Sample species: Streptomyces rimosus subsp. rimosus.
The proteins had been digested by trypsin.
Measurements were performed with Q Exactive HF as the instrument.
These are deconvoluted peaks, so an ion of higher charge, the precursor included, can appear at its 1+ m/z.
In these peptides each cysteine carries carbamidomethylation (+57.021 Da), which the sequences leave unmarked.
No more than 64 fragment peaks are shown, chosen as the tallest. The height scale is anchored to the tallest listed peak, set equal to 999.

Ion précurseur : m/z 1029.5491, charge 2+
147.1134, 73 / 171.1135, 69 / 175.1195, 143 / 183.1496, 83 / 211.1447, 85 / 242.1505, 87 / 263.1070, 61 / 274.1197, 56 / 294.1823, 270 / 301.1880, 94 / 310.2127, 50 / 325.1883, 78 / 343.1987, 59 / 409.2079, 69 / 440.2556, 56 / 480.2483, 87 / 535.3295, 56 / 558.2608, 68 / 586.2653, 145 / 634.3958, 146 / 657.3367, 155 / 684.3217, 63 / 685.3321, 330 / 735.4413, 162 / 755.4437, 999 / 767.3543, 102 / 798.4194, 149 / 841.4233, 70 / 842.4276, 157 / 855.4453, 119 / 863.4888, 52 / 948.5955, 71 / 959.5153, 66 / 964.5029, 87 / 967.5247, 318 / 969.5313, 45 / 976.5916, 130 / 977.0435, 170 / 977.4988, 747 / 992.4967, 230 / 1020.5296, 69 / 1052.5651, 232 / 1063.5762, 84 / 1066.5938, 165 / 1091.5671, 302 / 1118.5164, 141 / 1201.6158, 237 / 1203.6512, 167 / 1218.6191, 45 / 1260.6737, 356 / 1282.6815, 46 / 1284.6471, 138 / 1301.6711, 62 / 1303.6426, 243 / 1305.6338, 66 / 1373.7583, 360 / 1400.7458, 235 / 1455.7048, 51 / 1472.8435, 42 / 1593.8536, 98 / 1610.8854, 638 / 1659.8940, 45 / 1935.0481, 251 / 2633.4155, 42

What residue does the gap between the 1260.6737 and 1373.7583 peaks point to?
The gap equals 113.0846 and corresponds to leucine or isoleucine (L/I), which has a residue mass of 113.0841.

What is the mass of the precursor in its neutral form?
It is 2057.084 Da, since (m/z − 1.00728) × 2 gives that value.

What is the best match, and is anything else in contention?
IGYDHVLGHVPDPAAELVR (prob. 90%)

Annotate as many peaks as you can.
755.4437,y7
1373.7583,y13
1260.6737,y12
685.3321,b6
967.5247,y9
1091.5671,b10
1303.6426,b12
992.4967,b9
1203.6512,y11
1066.5938,y10
657.3367,a6
798.4194,b7
586.2653,b5
175.1195,y1
855.4453,b8
964.5029,a9
1063.5762,a10
171.1135,b2
409.2079,int(VPDP)

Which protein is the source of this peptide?
Beta-lactamase hydrolase-like protein (blh, A0ABY3Z540), residues 356 to 374.